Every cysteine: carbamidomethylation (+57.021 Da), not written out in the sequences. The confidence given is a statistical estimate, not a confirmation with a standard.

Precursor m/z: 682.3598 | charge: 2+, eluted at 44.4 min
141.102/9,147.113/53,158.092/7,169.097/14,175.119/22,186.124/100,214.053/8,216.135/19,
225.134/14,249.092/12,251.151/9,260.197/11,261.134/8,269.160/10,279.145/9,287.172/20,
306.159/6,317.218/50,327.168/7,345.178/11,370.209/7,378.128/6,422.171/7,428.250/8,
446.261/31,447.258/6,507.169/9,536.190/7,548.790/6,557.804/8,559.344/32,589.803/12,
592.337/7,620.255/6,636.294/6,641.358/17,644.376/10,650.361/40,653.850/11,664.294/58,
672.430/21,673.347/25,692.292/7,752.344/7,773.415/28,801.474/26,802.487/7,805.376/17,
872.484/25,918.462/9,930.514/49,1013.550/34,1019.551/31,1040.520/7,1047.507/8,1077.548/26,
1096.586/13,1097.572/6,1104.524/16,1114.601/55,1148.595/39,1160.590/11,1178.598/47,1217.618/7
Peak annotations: 147.113 -> y1 | 169.097 -> b2-NH3 | 186.124 -> b2 | 249.092 -> internal-TM(ox) | 260.197 -> y2 | 269.160 -> b3-H2O | 287.172 -> b3 | 317.218 -> y3 | 370.209 -> b4-CH4SO | 428.250 -> y4-H2O | 446.261 -> y4 | 557.804 -> y10-CH4SO++ | 559.344 -> y5 | 589.803 -> y10++ | 650.361 -> parent-CH4SO++ | 653.850 -> y11++ | 664.294 -> a6 | 672.430 -> y6 | 692.292 -> b6 | 801.474 -> y7 | 805.376 -> b7 | 918.462 -> b8 | 930.514 -> y8 | 1013.550 -> y9-CH4SO | 1040.520 -> b10-CH4SO | 1047.507 -> b9 | 1077.548 -> y9 | 1104.524 -> b10 | 1114.601 -> y10-CH4SO | 1160.590 -> y10-H2O | 1178.598 -> y10 | 1217.618 -> b11
ID: GKTM(ox)EEILEGLK
Confidence: firm
Calculated mass: 1362.7065 Da
Precursor error: -1.0 ppm
Backbone bonds with an ion: 11 of 11
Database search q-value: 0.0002
From protein: Serine protease inhibitor A3K (Serpina3k, P07759)
Residues: 92-103
Protein's organism: Mus musculus
Observed mass: 1362.705 Da
Order not shown by the fragments: none

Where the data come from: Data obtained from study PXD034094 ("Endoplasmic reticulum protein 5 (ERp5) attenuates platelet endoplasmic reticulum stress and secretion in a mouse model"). Species of origin: Mus musculus. Sample conditions: genotype: wild type; material: platelet releasate; treatment: thrombin 0.5 U/ml; time: 5 min; sex: male. Peptides were generated by digestion with trypsin. Acquisition: HCD on Q Exactive HF.